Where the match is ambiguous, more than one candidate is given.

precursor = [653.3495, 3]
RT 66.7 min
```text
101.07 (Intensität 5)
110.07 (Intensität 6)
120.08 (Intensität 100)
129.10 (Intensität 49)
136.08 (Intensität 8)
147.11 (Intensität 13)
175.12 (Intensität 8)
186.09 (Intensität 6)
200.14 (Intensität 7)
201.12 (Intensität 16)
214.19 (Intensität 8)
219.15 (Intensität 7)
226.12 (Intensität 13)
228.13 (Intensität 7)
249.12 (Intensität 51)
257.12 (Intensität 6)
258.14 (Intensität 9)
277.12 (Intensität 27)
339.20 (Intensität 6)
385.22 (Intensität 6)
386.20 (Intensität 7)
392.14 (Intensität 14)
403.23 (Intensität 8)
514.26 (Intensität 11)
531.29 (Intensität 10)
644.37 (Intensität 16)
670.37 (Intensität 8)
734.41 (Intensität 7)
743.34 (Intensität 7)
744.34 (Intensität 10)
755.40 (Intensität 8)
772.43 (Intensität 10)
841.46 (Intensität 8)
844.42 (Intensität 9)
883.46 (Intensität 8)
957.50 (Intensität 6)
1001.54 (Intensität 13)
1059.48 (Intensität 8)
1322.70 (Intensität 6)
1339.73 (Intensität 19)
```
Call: FEDVKPQITQQLQQQK
Estimated confidence: confident
Mods: none
Monoisotopic mass: 1957.0269 Da
Precursor mass error: -0.1 ppm
Intensity explained: 82%
Bond coverage: 11 of 15
Neutral mass: 1957.027 Da
Order not shown by the fragments: F1-E2, P6-Q7, T9-Q10
Fragment annotation:
immonium F	120.08
a2	249.12
y1-H2O	129.10
b2	277.12
y11	1339.73
y5	644.37
b3	392.14
y1	147.11
y8	1001.54
internal-PQ	226.12
y4-NH3	514.26
y4	531.29
y6	772.43
y2-NH3	258.14
b7	844.42
y7-NH3	883.46
y14++	841.46
y11++	670.37
y6-NH3	755.40
y3	403.23
y12++	734.41
y3-NH3	386.20
internal-QQ	257.12
internal-PQI	339.20
y3-H2O	385.22
y11-NH3	1322.70
b8	957.50
immonium Q	101.07

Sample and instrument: Protein cleavage by trypsin. The instrument used was Q Exactive HF.